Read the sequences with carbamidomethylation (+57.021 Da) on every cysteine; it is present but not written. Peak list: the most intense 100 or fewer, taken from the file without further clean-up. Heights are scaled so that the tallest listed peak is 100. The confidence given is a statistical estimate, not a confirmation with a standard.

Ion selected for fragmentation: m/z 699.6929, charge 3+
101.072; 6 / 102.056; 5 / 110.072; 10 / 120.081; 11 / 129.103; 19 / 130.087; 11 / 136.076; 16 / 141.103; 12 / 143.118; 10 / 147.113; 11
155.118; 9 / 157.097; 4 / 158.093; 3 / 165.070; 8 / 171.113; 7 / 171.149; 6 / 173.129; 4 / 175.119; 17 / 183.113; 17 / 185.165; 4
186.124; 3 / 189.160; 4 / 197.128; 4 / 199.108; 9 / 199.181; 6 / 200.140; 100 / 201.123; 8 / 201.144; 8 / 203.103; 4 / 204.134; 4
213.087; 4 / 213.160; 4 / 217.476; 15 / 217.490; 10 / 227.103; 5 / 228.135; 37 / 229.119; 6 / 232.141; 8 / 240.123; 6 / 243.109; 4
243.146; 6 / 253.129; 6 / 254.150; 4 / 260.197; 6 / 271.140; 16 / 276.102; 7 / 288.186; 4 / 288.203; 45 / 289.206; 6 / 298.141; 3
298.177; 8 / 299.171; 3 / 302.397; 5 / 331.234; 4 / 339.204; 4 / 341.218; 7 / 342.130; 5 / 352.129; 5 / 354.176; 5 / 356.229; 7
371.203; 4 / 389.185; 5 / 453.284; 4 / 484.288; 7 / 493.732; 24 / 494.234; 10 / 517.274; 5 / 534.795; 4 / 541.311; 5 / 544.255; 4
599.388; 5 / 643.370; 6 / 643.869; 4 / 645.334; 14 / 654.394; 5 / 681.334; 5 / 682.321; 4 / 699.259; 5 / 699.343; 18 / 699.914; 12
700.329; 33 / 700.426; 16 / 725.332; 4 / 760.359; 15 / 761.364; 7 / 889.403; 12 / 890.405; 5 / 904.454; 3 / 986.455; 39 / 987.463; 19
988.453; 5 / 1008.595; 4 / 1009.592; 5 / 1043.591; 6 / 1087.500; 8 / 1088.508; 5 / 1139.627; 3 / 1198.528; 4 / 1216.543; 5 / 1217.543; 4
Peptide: NILK(gg)QGIETPEDQNDLR
Estimated confidence: near certain
Calculated mass: 2096.0498 Da
Precursor mass error: +3.4 ppm
Bonds covered: 11 of 16
Taxon: Homo sapiens
Measured neutral mass: 2096.057 Da
Residues whose order the peaks leave open: N1-I2, K4-I7, N14-D15
Peaks accounted for: a2 at 200.14 | y2 at 288.20 | y8 at 986.46 | b2 at 228.14 | y8 2+ at 493.73 | y8 M+1 at 987.46 | y1 at 175.12 | y6 at 760.36 | y5 at 645.33 | y7 at 889.40 | y8 2+ M+1 at 494.23 | GI-CO internal at 143.12 | TP internal at 199.11 | a2 M+1 at 201.14 | y9 at 1087.50 | DL-CO internal at 201.12 | y6 M+1 at 761.36 | LK(gg) internal at 356.23 | LK(gg)Q internal at 484.29 | b3 at 341.22 | GI internal at 171.11 | DL internal at 229.12 | immonium Q at 101.07 | y2 M+1 at 289.21 | y4 at 517.27 | y9 M+1 at 1088.51 | immonium E at 102.06 | LK(gg)QG internal at 541.31 | y10 at 1216.54 | y7 M+1 at 890.41 | PEDQND internal at 699.26 | PE internal at 227.10 | PED internal at 342.13 | y10 M+1 at 1217.54 | y9 2+ at 544.26 | K(gg)Q internal at 371.20 | y10-H2O at 1198.53 | QN internal at 243.11 | QGI internal at 299.17 | y1-NH3 at 158.09

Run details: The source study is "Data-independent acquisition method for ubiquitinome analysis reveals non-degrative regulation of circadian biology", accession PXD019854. The sample was taken from Homo sapiens. Sample conditions: strain: U2OS; material: cells; treatment: MG132 (proteasome inhibitor); dose: 10 µM; time: 4 h; medium: DMEM with 10% fetal bovine serum; extract: diGly (K-ε-GG) antibody enrichment; fraction: pool P1. Cleavage enzyme: trypsin. How were the spectra acquired? On Q Exactive, using HCD.